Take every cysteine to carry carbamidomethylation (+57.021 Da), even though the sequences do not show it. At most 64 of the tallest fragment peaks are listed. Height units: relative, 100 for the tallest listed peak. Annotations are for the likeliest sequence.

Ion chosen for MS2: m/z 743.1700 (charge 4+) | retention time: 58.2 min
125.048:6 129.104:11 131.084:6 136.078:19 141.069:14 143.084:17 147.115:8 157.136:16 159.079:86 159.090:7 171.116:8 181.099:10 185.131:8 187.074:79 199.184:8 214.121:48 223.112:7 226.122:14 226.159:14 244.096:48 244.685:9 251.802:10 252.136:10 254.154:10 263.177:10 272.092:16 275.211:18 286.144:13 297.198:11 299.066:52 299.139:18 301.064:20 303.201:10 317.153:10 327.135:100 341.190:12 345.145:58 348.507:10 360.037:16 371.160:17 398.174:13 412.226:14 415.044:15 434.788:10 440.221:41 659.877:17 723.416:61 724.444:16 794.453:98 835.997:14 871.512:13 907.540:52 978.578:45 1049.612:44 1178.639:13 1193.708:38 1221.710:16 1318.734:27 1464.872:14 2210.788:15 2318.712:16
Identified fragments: {"147.115": "y1 +K", "275.211": "y2 +K", "723.416": "y6", "794.453": "y7 +A", "907.540": "y8 +I", "978.578": "y9 +A", "1049.612": "y10 +A", "1221.710": "y12 +TA", "659.877": "y13^2+ +P", "187.074": "b2 +DA", "244.096": "b3 +G", "345.145": "b4 +T", "129.104": "y1-18", "327.135": "b4-18", "440.221": "b5-18", "159.079": "a2", "143.084": "internal AA", "157.136": "internal IA-28", "171.116": "internal GL", "185.131": "internal IA", "214.121": "internal AAA", "286.144": "internal GLN[+0.9840]", "412.226": "internal PTAAA", "136.078": "imm Y"}
Interpretation: DAGTIAGLN[+0.9840]VLRIINEPTAAAIAYGLDKK
Confidence: toss-up
Lower-ranked matches: DAGTIAGLNVLRIIN[+0.9840]EPTAAAIAYGLDKK - toss-up
Same sequence; the site is what is uncertain.
Source protein: Heat shock cognate 71 kDa protein (HSPA8, P11142) | Position in protein: 160-188 | Species: Homo sapiens | Measured neutral mass: 2968.651 Da

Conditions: organism=Homo sapiens. Proteins were proteolysed with trypsin. For these spectra the fragmentation method was HCD.